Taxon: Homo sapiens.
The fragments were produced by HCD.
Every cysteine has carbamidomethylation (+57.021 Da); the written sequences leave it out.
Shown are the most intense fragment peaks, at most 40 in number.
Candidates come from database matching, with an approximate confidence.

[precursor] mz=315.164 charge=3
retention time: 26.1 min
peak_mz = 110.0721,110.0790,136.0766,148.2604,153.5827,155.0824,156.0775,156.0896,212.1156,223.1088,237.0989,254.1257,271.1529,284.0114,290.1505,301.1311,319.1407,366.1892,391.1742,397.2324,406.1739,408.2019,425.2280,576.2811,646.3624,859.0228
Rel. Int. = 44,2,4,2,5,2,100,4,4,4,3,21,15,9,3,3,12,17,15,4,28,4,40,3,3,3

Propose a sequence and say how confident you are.
NRPGLSYH (99%)

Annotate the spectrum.
110.0721 [H immonium] | 155.0824 [int(PG)] | 156.0775 [y1] | 254.1257 [b2-NH3] | 271.1529 [b2] | 301.1311 [y2-H2O] | 319.1407 [y2] | 397.2324 [a4] | 406.1739 [y3] | 408.2019 [b4-NH3] | 425.2280 [b4] | 576.2811 [y5]

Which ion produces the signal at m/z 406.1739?
m/z: 406.1739 | Ion: y3 | Description: the last 3 residues (SYH), charge 1+